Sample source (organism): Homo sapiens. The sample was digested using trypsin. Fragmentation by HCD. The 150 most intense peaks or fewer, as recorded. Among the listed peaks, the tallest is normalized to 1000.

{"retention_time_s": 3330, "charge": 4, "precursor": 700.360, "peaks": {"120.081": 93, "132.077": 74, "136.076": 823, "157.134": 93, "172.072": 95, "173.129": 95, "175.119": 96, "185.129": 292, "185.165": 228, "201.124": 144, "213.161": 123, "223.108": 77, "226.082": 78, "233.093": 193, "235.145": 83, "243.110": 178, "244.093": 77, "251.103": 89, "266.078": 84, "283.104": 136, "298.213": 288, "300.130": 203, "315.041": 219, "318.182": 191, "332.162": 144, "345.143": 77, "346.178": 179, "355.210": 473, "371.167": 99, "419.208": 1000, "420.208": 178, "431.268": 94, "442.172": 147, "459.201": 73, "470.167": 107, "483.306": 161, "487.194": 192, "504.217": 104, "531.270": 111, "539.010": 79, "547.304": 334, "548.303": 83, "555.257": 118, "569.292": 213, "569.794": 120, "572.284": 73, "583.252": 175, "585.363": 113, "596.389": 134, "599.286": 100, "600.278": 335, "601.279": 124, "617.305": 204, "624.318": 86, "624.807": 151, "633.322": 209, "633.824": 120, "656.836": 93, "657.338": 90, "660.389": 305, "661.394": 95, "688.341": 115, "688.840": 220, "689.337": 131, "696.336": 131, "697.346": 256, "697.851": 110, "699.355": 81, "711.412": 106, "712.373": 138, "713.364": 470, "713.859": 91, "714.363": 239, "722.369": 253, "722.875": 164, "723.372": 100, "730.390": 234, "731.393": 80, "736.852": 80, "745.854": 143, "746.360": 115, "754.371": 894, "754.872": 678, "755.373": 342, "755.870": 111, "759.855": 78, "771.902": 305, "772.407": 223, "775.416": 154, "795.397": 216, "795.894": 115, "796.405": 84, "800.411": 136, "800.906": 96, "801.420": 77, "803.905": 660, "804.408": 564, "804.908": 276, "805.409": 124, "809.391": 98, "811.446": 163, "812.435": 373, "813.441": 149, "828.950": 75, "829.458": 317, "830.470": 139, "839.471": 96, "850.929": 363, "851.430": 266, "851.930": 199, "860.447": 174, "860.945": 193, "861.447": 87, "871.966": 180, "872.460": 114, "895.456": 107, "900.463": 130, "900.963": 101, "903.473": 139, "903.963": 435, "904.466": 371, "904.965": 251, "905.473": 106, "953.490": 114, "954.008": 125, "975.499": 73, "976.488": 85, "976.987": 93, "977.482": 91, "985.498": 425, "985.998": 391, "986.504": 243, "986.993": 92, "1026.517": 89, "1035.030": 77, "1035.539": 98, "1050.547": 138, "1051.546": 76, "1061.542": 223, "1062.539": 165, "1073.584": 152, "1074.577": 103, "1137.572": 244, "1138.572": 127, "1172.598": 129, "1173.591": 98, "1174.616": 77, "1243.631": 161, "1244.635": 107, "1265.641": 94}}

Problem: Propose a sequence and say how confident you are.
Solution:
  NGQGFILVYSLVNQQSFQDIKPM(+15.99)R 0.90

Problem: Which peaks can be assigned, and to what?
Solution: Imm-F 120.081 | Imm-Y 136.076 | b2 172.072 | SL-CO internal 173.129 | y1 175.119 | LV-CO internal 185.165 | SL internal 201.124 | LV internal 213.161 | YS-CO internal 223.108 | YS-H2O internal 233.093 | NQ internal 243.110 | QD internal 244.093 | YS internal 251.103 | b3-NH3 283.104 | b3 300.130 | GFI internal 318.182 | y3-CH4SO 355.210 | NQQ internal 371.167 | y3 419.208 | y3+i 420.208 | GFIL internal 431.268 | y4-CH4SO 483.306 | b5-NH3 487.194 | b5 504.217 | y4 547.304 | y4+i 548.303 | y9²⁺ 569.292 | y9²⁺+i 569.794 | y5-CH4SO 596.389 | b6-NH3 600.278 | b6-NH3+i 601.279 | b6 617.305 | y10-H2O²⁺ 624.318 | y10-NH3²⁺ 624.807 | y10²⁺ 633.322 | y10²⁺+i 633.824 | y5 660.389 | y5+i 661.394 | y11-H2O²⁺ 688.341 | y11-NH3²⁺ 688.840 | y11-NH3²⁺+i 689.337 | y11²⁺ 697.346 | y11²⁺+i 697.851 | y6-CH4SO 711.412 | b7-H2O 712.373 | b7-NH3 713.364 | b7-NH3+i 714.363 | y12-CH4SO²⁺ 722.369 | y12-CH4SO²⁺+i 722.875 | y12-CH4SO²⁺+2i 723.372 | b7 730.390 | b7+i 731.393 | y12-NH3²⁺ 745.854 | y12-NH3²⁺+i 746.360 | y12²⁺ 754.371 | y12²⁺+i 754.872 | y12²⁺+2i 755.373 | y12²⁺+3i 755.870 | y13-CH4SO²⁺ 771.902 | y13-CH4SO²⁺+i 772.407 | y6 775.416 | y13-NH3²⁺ 795.397 | y13-NH3²⁺+i 795.894 | y13²⁺ 803.905 | y13²⁺+i 804.408 | y13²⁺+2i 804.908 | y13²⁺+3i 805.409 | b8-H2O 811.446 | b8-NH3 812.435 | b8-NH3+i 813.441 | b8 829.458 | y7-CH4SO 839.471 | y14²⁺ 860.447 | y14²⁺+i 860.945 | y14²⁺+2i 861.447 | y15-CH4SO²⁺ 871.966 | y7 903.473 | y15²⁺ 903.963 | y15²⁺+i 904.466 | y15²⁺+2i 904.965 | y15²⁺+3i 905.473 | y16-CH4SO²⁺ 953.490 | b9-NH3 975.499 | y16-H2O²⁺ 976.488 | y16-H2O²⁺+i 976.987 | y16-H2O²⁺+2i 977.482 | y16²⁺ 985.498 | y16²⁺+i 985.998 | y16²⁺+2i 986.504 | y17-NH3²⁺ 1026.517 | y17²⁺ 1035.030 | y17²⁺+i 1035.539 | y8 1050.547 | y8+i 1051.546 | b10-H2O 1061.542 | b10-H2O+i 1062.539 | y9 1137.572 | y9+i 1138.572 | b11-H2O 1174.616 | y10 1265.641